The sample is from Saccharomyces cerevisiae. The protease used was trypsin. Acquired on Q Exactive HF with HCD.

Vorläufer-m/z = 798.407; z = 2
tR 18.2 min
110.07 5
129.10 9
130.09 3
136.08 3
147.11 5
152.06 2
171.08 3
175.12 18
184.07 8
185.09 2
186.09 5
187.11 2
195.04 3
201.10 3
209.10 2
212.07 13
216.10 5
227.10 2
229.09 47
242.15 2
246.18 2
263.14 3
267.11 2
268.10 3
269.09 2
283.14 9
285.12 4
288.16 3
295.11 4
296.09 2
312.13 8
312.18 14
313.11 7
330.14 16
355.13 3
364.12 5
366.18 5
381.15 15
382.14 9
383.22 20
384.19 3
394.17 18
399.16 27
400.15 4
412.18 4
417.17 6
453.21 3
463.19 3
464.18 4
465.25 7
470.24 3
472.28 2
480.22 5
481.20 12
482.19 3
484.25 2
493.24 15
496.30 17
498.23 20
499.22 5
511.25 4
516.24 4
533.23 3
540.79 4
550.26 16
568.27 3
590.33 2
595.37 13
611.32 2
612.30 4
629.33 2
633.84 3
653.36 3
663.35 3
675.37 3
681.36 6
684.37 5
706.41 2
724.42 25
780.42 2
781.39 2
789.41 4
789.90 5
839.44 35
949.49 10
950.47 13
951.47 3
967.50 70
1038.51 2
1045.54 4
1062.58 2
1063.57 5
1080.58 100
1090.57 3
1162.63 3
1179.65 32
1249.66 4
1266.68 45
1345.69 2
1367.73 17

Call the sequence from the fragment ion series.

The precursor m/z of 798.407 at charge 2+ translates to a neutral mass of 1594.799 Da.

y ladder, starting at 19.018 for water plus a proton, read from the C-terminus:
y1 175.12: +156.10 = R
y2 312.18: +137.06 = H
y3 383.22: +71.04 = A
y4 496.30: +113.08 = L/I
y5 595.37: +99.07 = V
y6 724.42: +129.05 = E
y7 839.44: +115.02 = D
y8 967.50: +128.06 = Q
y9 1080.58: +113.08 = L/I
y10 1179.65: +99.07 = V
y11 1266.68: +87.03 = S
y12 1367.73: +101.05 = T
Gap between the last y ion and the whole peptide (MH+): 228.08 = a gap (could be M + P, or N + N, in either order)

b ladder from the N-terminus, baseline proton = 1.007:
b2 229.09: +228.08 = a gap (could be M + P, or N + N, in either order)
b3 330.14: +101.05 = T
b4 417.17: +87.03 = S
b5 516.24: +99.07 = V
b6 629.33: +113.09 = L/I

These steps get as far as [228.08 Da]TSVLQDEVLAHR, leaving the gaps open. L = Leu or Ile.

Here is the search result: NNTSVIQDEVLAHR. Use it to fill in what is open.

228.08 = NN (calculated 228.086)
Whole peptide: calculated 1594.806 Da, measured 1594.799.

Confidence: 0.99
Peak assignments: {"1080.58": "y(9)", "967.50": "y(8)", "229.09": "b(2)", "1266.68": "y(11)", "839.44": "y(7)", "1179.65": "y(10)", "399.16": "b(4)-H2O", "724.42": "y(6)", "498.23": "b(5)-H2O", "383.22": "y(3)", "175.12": "y(1)", "496.30": "y(4)", "1367.73": "y(12)", "330.14": "b(3)", "312.18": "y(2)", "595.37": "y(5)", "212.07": "b(2)-NH3", "950.47": "y(8)-NH3", "949.49": "y(8)-H2O", "312.13": "b(3)-H2O", "313.11": "b(3)-NH3", "417.17": "b(4)", "499.22": "b(5)-NH3", "684.37": "y(12)^2", "110.07": "immonium H", "216.10": "int(NT)", "789.90": "precursor-NH3^2", "516.24": "b(5)", "612.30": "b(6)-NH3", "400.15": "b(4)-NH3", "540.79": "y(9)^2", "789.41": "precursor-H2O^2", "1249.66": "y(11)-NH3", "201.10": "a(2)", "633.84": "y(11)^2", "288.16": "int(TSV)", "1162.63": "y(10)-NH3", "675.37": "y(12)-H2O^2", "209.10": "int(AH)", "590.33": "y(10)^2", "1062.58": "y(9)-H2O", "611.32": "b(6)-H2O", "629.33": "b(6)", "187.11": "int(SV)", "242.15": "int(IQ)", "484.25": "y(8)^2"}